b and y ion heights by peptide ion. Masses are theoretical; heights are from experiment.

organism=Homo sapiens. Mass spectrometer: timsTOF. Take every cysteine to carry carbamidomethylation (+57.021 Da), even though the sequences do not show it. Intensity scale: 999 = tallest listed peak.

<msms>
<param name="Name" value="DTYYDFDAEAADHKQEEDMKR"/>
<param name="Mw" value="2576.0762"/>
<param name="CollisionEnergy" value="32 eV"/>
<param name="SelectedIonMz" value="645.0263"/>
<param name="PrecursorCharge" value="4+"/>
<peaks>
<p mass="434.254" rel="500" ion="y3"/>
<p mass="549.281" rel="507" ion="y4"/>
<p mass="600.793" rel="823" ion="y9++"/>
<p mass="678.324" rel="632" ion="y5"/>
<p mass="693.825" rel="580" ion="y11++"/>
<p mass="729.344" rel="639" ion="y12++"/>
<p mass="793.865" rel="426" ion="y13++"/>
<p mass="807.367" rel="367" ion="y6"/>
<p mass="829.384" rel="999" ion="y14++"/>
<p mass="886.897" rel="948" ion="y15++"/>
<p mass="935.425" rel="514" ion="y7"/>
<p mass="960.431" rel="624" ion="y16++"/>
<p mass="1017.945" rel="838" ion="y17++"/>
<p mass="1063.520" rel="441" ion="y8"/>
<p mass="1099.476" rel="426" ion="y18++"/>
<p mass="1200.579" rel="309" ion="y9"/>
</peaks>
</msms>

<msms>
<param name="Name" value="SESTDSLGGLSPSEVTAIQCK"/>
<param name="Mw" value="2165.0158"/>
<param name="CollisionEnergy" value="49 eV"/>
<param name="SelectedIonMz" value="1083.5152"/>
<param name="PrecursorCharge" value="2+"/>
<peaks>
<p mass="307.143" rel="603" ion="y2"/>
<p mass="435.202" rel="583" ion="y3"/>
<p mass="520.189" rel="386" ion="b5"/>
<p mass="548.286" rel="653" ion="y4"/>
<p mass="607.221" rel="396" ion="b6"/>
<p mass="720.305" rel="554" ion="b7"/>
<p mass="777.326" rel="485" ion="b8"/>
<p mass="819.439" rel="415" ion="y7"/>
<p mass="834.348" rel="109" ion="b9"/>
<p mass="947.432" rel="415" ion="b10"/>
<p mass="948.482" rel="673" ion="y8"/>
<p mass="1034.464" rel="999" ion="b11"/>
<p mass="1132.567" rel="623" ion="y10"/>
<p mass="1219.599" rel="297" ion="y11"/>
<p mass="1332.683" rel="188" ion="y12"/>
<p mass="1446.726" rel="386" ion="y14"/>
</peaks>
</msms>

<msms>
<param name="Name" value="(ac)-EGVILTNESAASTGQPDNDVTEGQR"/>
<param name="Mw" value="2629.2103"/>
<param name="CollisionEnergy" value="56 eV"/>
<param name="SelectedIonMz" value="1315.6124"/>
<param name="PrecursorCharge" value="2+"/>
<peaks>
<p mass="360.199" rel="813" ion="y3"/>
<p mass="489.242" rel="504" ion="y4"/>
<p mass="590.289" rel="725" ion="y5"/>
<p mass="689.358" rel="433" ion="y6"/>
<p mass="804.385" rel="583" ion="y7"/>
<p mass="898.452" rel="300" ion="b8"/>
<p mass="918.428" rel="548" ion="y8"/>
<p mass="985.484" rel="451" ion="b9"/>
<p mass="1033.454" rel="592" ion="y9"/>
<p mass="1127.558" rel="177" ion="b11"/>
<p mass="1130.507" rel="999" ion="y10"/>
<p mass="1258.566" rel="442" ion="y11"/>
<p mass="1315.587" rel="637" ion="y12"/>
<p mass="1315.638" rel="398" ion="b13"/>
<p mass="1416.635" rel="716" ion="y13"/>
<p mass="1500.718" rel="973" ion="b15"/>
<p mass="1503.667" rel="88" ion="y14"/>
<p mass="1574.704" rel="548" ion="y15"/>
</peaks>
</msms>

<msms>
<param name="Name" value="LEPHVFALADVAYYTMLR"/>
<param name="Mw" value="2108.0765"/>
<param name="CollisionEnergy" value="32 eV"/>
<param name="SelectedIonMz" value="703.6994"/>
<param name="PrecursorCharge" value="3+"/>
<peaks>
<p mass="288.203" rel="393" ion="y2"/>
<p mass="419.243" rel="621" ion="y3"/>
<p mass="477.246" rel="517" ion="b4"/>
<p mass="520.291" rel="229" ion="y4"/>
<p mass="547.287" rel="482" ion="b10++"/>
<p mass="576.314" rel="288" ion="b5"/>
<p mass="596.822" rel="597" ion="b11++"/>
<p mass="683.354" rel="999" ion="y5"/>
<p mass="723.382" rel="189" ion="b6"/>
<p mass="794.420" rel="328" ion="b7"/>
<p mass="846.418" rel="527" ion="y6"/>
<p mass="917.455" rel="249" ion="y7"/>
<p mass="1016.523" rel="99" ion="y8"/>
<p mass="1093.568" rel="278" ion="b10"/>
<p mass="1192.636" rel="278" ion="b11"/>
</peaks>
</msms>

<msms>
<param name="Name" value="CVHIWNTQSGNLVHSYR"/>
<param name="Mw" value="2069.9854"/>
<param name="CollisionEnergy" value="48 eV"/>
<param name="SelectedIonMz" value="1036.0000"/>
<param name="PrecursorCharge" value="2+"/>
<peaks>
<p mass="338.182" rel="930" ion="y2"/>
<p mass="397.165" rel="854" ion="b3"/>
<p mass="425.214" rel="465" ion="y3"/>
<p mass="510.249" rel="526" ion="b4"/>
<p mass="661.342" rel="595" ion="y5"/>
<p mass="774.426" rel="480" ion="y6"/>
<p mass="1032.522" rel="999" ion="y9"/>
</peaks>
</msms>

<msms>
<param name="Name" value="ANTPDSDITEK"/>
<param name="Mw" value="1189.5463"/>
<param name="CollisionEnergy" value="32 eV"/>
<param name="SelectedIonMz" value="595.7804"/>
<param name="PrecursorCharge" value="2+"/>
<peaks>
<p mass="287.135" rel="440" ion="b3"/>
<p mass="377.203" rel="796" ion="y3"/>
<p mass="586.247" rel="728" ion="b6"/>
<p mass="605.314" rel="381" ion="y5"/>
<p mass="692.346" rel="161" ion="y6"/>
<p mass="807.373" rel="584" ion="y7"/>
<p mass="904.426" rel="787" ion="y8"/>
<p mass="1005.474" rel="999" ion="y9"/>
</peaks>
</msms>

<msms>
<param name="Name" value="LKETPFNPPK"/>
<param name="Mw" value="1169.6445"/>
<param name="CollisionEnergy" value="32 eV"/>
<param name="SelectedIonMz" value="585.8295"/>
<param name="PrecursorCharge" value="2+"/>
<peaks>
<p mass="341.218" rel="999" ion="y3"/>
<p mass="371.229" rel="241" ion="b3"/>
<p mass="455.261" rel="379" ion="y4"/>
<p mass="472.277" rel="439" ion="b4"/>
<p mass="569.329" rel="415" ion="b5"/>
<p mass="699.382" rel="512" ion="y6"/>
<p mass="716.398" rel="530" ion="b6"/>
<p mass="800.430" rel="668" ion="y7"/>
<p mass="830.441" rel="265" ion="b7"/>
<p mass="929.473" rel="638" ion="y8"/>
<p mass="1057.568" rel="126" ion="y9"/>
</peaks>
</msms>

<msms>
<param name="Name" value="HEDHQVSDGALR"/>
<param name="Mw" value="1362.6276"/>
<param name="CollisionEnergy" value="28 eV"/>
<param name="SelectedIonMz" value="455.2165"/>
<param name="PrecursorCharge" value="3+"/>
<peaks>
<p mass="324.130" rel="999" ion="b5++"/>
<p mass="416.262" rel="766" ion="y4"/>
<p mass="491.757" rel="882" ion="y9++"/>
<p mass="503.205" rel="727" ion="b9++"/>
<p mass="519.195" rel="359" ion="b4"/>
<p mass="531.289" rel="456" ion="y5"/>
<p mass="549.270" rel="485" ion="y10++"/>
<p mass="618.321" rel="747" ion="y6"/>
<p mass="717.389" rel="194" ion="y7"/>
</peaks>
</msms>

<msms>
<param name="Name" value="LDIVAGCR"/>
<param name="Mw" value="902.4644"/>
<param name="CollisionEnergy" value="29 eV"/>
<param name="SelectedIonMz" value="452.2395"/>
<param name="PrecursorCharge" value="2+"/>
<peaks>
<p mass="342.202" rel="329" ion="b3"/>
<p mass="392.171" rel="463" ion="y3"/>
<p mass="463.208" rel="999" ion="y4"/>
<p mass="562.277" rel="804" ion="y5"/>
<p mass="675.361" rel="603" ion="y6"/>
<p mass="790.388" rel="408" ion="y7"/>
</peaks>
</msms>

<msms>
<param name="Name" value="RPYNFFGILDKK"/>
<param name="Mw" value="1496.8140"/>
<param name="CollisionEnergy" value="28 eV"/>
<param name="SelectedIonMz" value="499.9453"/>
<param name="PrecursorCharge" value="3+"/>
<peaks>
<p mass="390.235" rel="164" ion="y3"/>
<p mass="503.319" rel="999" ion="y4"/>
<p mass="531.267" rel="477" ion="b4"/>
<p mass="616.403" rel="477" ion="y5"/>
<p mass="671.364" rel="865" ion="y11++"/>
<p mass="673.424" rel="805" ion="y6"/>
<p mass="678.336" rel="641" ion="b5"/>
<p mass="825.404" rel="149" ion="b6"/>
</peaks>
</msms>

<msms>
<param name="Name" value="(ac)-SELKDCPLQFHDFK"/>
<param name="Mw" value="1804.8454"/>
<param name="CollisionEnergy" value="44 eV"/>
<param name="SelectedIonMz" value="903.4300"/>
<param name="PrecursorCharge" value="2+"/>
<peaks>
<p mass="372.177" rel="180" ion="b3"/>
<p mass="546.267" rel="229" ion="y4"/>
<p mass="615.298" rel="355" ion="b5"/>
<p mass="693.336" rel="271" ion="y5"/>
<p mass="775.329" rel="999" ion="b6"/>
<p mass="821.394" rel="126" ion="y6"/>
<p mass="872.382" rel="144" ion="b7"/>
<p mass="934.478" rel="108" ion="y7"/>
<p mass="1031.531" rel="205" ion="y8"/>
<p mass="1191.562" rel="108" ion="y9"/>
<p mass="1306.589" rel="54" ion="y10"/>
<p mass="1397.652" rel="259" ion="b11"/>
<p mass="1434.683" rel="235" ion="y11"/>
</peaks>
</msms>

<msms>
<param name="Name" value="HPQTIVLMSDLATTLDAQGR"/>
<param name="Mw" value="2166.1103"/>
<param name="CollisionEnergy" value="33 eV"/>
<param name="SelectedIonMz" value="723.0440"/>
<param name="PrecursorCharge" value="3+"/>
<peaks>
<p mass="395.235" rel="679" ion="b7++"/>
<p mass="431.225" rel="365" ion="y8++"/>
<p mass="431.236" rel="672" ion="y4"/>
<p mass="460.755" rel="506" ion="b8++"/>
<p mass="504.271" rel="557" ion="b9++"/>
<p mass="546.263" rel="333" ion="y5"/>
<p mass="561.784" rel="371" ion="b10++"/>
<p mass="577.309" rel="211" ion="b5"/>
<p mass="653.845" rel="410" ion="b12++"/>
<p mass="659.347" rel="371" ion="y6"/>
<p mass="676.378" rel="359" ion="b6"/>
<p mass="704.369" rel="186" ion="b13++"/>
<p mass="746.377" rel="512" ion="y14++"/>
<p mass="760.395" rel="237" ion="y7"/>
<p mass="789.462" rel="525" ion="b7"/>
<p mass="861.442" rel="999" ion="y8"/>
<p mass="902.977" rel="525" ion="y17++"/>
<p mass="920.502" rel="295" ion="b8"/>
<p mass="932.480" rel="570" ion="y9"/>
<p mass="1007.534" rel="224" ion="b9"/>
<p mass="1122.561" rel="141" ion="b10"/>
<p mass="1235.645" rel="493" ion="b11"/>
<p mass="1247.623" rel="391" ion="y12"/>
</peaks>
</msms>

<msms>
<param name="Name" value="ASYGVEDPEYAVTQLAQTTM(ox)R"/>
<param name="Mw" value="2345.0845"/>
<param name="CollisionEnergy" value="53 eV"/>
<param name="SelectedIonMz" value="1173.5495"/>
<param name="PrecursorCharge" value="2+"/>
<peaks>
<p mass="379.161" rel="717" ion="b4"/>
<p mass="423.202" rel="517" ion="y3"/>
<p mass="478.230" rel="999" ion="b5"/>
<p mass="524.250" rel="846" ion="y4"/>
<p mass="607.272" rel="658" ion="b6"/>
<p mass="652.308" rel="952" ion="y5"/>
<p mass="722.299" rel="893" ion="b7"/>
<p mass="723.345" rel="658" ion="y6"/>
<p mass="836.429" rel="905" ion="y7"/>
<p mass="948.395" rel="235" ion="b9"/>
<p mass="964.488" rel="552" ion="y8"/>
<p mass="1065.536" rel="681" ion="y9"/>
<p mass="1111.458" rel="270" ion="b10"/>
<p mass="1164.604" rel="494" ion="y10"/>
<p mass="1182.495" rel="458" ion="b11"/>
<p mass="1235.641" rel="364" ion="y11"/>
<p mass="1281.563" rel="564" ion="b12"/>
<p mass="1398.705" rel="294" ion="y12"/>
<p mass="1624.800" rel="540" ion="y14"/>
</peaks>
</msms>